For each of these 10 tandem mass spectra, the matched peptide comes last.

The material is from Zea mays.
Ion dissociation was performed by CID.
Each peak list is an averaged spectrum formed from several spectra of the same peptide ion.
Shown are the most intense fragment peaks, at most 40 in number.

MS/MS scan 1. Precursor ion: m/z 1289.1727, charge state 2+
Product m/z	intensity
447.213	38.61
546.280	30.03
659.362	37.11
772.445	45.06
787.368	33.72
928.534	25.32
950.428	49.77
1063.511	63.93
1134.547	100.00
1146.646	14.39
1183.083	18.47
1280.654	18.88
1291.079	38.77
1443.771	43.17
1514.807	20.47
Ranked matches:
- LVAC(cam)QSQYLAPAEAFGVLLVNDAK - 90%
Peak labels: 447.21 is y4; 546.28 is y5; 659.36 is y6; 772.45 is y7; 928.53 is y9; 1146.65 is y11; 1443.77 is y14; 1514.81 is y15; 1183.08 is y22(2+); 787.37 is b7; 950.43 is b8; 1063.51 is b9; 1134.55 is b10; 1280.65 is precursor-17(2+)

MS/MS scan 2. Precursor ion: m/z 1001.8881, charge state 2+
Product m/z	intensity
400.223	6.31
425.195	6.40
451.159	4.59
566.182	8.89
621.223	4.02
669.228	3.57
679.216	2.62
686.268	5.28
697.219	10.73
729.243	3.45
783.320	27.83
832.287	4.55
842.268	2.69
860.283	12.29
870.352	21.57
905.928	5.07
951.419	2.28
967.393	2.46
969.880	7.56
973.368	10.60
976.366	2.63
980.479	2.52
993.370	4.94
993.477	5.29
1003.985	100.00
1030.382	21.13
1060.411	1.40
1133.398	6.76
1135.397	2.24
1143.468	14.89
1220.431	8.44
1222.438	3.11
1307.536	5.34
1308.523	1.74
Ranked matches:
- MGFDDMYLC(cam)SPGGM(ox)YDK - 99%
Peak labels: 425.20 is y3; 686.27 is y6; 783.32 is y7; 870.35 is y8; 1030.38 is y9; 1143.47 is y10; 451.16 is b4; 566.18 is b5; 697.22 is b6; 860.28 is b7; 973.37 is b8; 1133.40 is b9; 1220.43 is b10; 679.22 is b6-18; 842.27 is b7-18; 669.23 is a6; 832.29 is a7; 969.88 is precursor-64(2+); 993.37 is precursor-17(2+)

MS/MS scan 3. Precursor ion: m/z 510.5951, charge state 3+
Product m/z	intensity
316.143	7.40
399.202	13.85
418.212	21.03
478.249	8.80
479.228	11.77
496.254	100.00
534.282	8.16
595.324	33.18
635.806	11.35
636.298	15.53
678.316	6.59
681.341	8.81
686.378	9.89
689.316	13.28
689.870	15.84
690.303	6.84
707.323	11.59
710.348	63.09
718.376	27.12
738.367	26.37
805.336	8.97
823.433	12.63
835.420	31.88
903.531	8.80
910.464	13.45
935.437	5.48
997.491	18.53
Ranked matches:
- LQQYSSIDVPSHR - 99%
Peak labels: 399.20 is y3; 496.25 is y4; 595.32 is y5; 710.35 is y6; 823.43 is y7; 910.46 is y8; 997.49 is y9; 707.32 is b6; 935.44 is b8; 678.32 is b12(2+); 478.25 is y4-18; 479.23 is y4-17; 635.81 is y11-18(2+); 636.30 is y11-17(2+); 689.32 is b6-18; 690.30 is b6-17; 316.14 is SID internal

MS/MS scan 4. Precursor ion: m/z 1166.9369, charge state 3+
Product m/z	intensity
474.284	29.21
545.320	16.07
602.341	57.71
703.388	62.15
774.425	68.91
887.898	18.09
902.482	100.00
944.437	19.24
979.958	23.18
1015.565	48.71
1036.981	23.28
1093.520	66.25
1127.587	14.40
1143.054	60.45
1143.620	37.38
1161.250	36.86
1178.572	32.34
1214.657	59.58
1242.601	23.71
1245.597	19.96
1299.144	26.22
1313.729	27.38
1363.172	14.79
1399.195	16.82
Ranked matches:
- LIVSSHNYETTPSSEELANLVAQIQATGADIVK - 90%
Peak labels: 474.28 is y4; 545.32 is y5; 602.34 is y6; 703.39 is y7; 774.43 is y8; 902.48 is y9; 1015.57 is y10; 1143.62 is y11; 1214.66 is y12; 1313.73 is y13; 1127.59 is y22(2+); 1245.60 is b11; 887.90 is b16(2+); 944.44 is b17(2+); 979.96 is b18(2+); 1036.98 is b19(2+); 1093.52 is b20(2+); 1143.05 is b21(2+); 1178.57 is b22(2+); 1242.60 is b23(2+); 1299.14 is b24(2+); 1363.17 is b25(2+); 1161.25 is precursor-17(3+)

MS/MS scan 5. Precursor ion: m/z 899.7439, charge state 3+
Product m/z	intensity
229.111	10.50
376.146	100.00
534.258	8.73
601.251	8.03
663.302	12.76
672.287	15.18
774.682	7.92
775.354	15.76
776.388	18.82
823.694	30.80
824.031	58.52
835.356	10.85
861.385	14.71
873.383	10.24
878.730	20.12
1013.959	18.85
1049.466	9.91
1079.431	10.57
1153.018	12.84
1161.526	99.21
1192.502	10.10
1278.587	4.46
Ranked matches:
- N(deam)LM(ox)PQAYDELVENC(cam)NILESHYK - 90%
Peak labels: 534.26 is y4; 663.30 is y5; 776.39 is y6; 1161.53 is y19(2+); 774.68 is y19(3+); 823.69 is y20(3+); 861.39 is y21(3+); 229.11 is b2; 376.15 is b3; 601.25 is b5; 672.29 is b6; 835.36 is b7; 1079.43 is b9; 1192.50 is b10; 1153.02 is y19-17(2+); 824.03 is y20(3+) 13C

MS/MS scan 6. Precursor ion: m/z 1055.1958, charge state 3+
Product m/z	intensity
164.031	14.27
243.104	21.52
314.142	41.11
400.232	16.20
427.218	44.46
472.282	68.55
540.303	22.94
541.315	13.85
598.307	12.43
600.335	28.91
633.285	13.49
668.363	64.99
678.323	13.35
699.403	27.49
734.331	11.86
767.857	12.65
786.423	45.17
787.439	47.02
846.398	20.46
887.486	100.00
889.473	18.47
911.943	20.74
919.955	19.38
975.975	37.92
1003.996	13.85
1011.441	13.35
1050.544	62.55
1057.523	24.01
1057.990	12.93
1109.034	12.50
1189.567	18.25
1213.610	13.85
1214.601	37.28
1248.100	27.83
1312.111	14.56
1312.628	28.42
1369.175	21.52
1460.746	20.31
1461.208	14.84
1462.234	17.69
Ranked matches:
- NQALLQ(deam)MEDLHASVSALQYYTSVQPSIR - 95%
Peak labels: 472.28 is y4; 600.34 is y5; 699.40 is y6; 786.42 is y7; 887.49 is y8; 1050.54 is y9; 1213.61 is y10; 1004.00 is y18(2+); 1248.10 is y22(2+); 1312.63 is y23(2+); 1369.18 is y24(2+); 1461.21 is y26(2+); 243.10 is b2; 314.14 is b3; 427.22 is b4; 540.30 is b5; 911.94 is b17(2+); 975.98 is b18(2+); 1057.52 is b19(2+); 1189.57 is b21(2+); 598.31 is y10-18(2+); 1109.03 is y20-18(2+); 767.86 is b14-17(2+); 846.40 is b16-18(2+); 541.32 is b5 13C

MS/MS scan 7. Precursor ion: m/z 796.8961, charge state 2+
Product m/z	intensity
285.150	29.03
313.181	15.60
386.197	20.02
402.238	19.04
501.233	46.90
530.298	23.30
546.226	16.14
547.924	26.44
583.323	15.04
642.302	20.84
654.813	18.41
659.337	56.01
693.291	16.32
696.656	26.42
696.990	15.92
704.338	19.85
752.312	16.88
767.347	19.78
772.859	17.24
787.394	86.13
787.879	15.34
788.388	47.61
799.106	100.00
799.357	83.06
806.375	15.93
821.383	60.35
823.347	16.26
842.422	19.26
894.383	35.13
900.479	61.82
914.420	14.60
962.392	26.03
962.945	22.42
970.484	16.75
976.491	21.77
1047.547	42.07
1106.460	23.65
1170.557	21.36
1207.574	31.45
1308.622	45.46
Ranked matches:
- NAVTC(cam)FLQEQNIR - 99%
Peak labels: 402.24 is y3; 530.30 is y4; 659.34 is y5; 787.39 is y6; 900.48 is y7; 1047.55 is y8; 1207.57 is y9; 1308.62 is y10; 654.81 is y10(2+); 704.34 is y11(2+); 285.15 is b3; 386.20 is b4; 546.23 is b5; 693.29 is b6; 806.38 is b7; 642.30 is y5-17; 787.88 is precursor-18(2+); 788.39 is y6 13C

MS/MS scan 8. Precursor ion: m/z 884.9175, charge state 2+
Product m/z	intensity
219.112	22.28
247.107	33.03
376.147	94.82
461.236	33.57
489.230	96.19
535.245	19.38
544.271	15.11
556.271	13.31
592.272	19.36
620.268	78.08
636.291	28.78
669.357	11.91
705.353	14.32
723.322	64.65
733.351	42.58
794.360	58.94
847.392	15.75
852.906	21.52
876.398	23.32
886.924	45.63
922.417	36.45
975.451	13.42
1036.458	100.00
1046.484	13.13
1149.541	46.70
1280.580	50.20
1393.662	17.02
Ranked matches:
- M(ox)VEIMINQASTC(cam)DLK - 99%
Peak labels: 535.25 is y4; 636.29 is y5; 723.32 is y6; 794.36 is y7; 922.42 is y8; 1036.46 is y9; 1149.54 is y10; 1280.58 is y11; 1393.66 is y12; 247.11 is b2; 376.15 is b3; 489.23 is b4; 620.27 is b5; 733.35 is b6; 847.39 is b7; 975.45 is b8; 1046.48 is b9; 556.27 is b5-64; 669.36 is b6-64; 219.11 is a2; 461.24 is a4; 592.27 is a5; 705.35 is a6; 852.91 is precursor-64(2+); 876.40 is precursor-17(2+)

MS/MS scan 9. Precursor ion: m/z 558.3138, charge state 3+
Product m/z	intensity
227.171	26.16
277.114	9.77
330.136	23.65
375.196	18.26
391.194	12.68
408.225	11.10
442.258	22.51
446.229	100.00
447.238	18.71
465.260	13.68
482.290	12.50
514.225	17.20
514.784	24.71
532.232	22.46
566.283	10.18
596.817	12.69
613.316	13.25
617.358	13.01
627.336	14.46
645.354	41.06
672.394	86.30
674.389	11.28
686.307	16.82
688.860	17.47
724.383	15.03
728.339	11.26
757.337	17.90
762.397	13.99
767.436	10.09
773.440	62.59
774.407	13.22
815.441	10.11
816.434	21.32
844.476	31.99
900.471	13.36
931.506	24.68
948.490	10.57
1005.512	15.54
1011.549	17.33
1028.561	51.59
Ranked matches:
- LLAPSYPSATLLAEAR - 99%
Peak labels: 375.20 is y3; 446.23 is y4; 672.39 is y6; 773.44 is y7; 844.48 is y8; 931.51 is y9; 1028.56 is y10; 514.78 is y10(2+); 227.17 is b2; 482.29 is b5; 645.35 is b6; 900.47 is b9; 627.34 is b6-18; 617.36 is a6; 532.23 is PSYPS internal; 447.24 is y4 13C

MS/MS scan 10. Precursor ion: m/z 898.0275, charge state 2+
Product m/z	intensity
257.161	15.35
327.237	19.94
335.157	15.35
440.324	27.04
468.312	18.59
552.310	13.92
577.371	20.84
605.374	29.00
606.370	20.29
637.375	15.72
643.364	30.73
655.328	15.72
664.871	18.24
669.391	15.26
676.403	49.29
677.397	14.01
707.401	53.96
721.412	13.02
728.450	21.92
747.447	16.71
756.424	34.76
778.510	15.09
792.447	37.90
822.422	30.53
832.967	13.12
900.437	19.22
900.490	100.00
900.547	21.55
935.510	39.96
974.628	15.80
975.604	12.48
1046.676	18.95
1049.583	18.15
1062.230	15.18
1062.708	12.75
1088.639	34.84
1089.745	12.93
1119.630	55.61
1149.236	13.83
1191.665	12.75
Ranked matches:
- LVAALHAALLDAGFLTAK - 90%
Peak labels: 707.40 is y7; 822.42 is y8; 935.51 is y9; 1119.63 is y11; 756.42 is y15(2+); 468.31 is b5; 605.37 is b6; 676.40 is b7; 747.45 is b8; 1088.64 is b11; 832.97 is y17-17(2+); 440.32 is a5; 577.37 is a6; 606.37 is b6 13C; 677.40 is b7 13C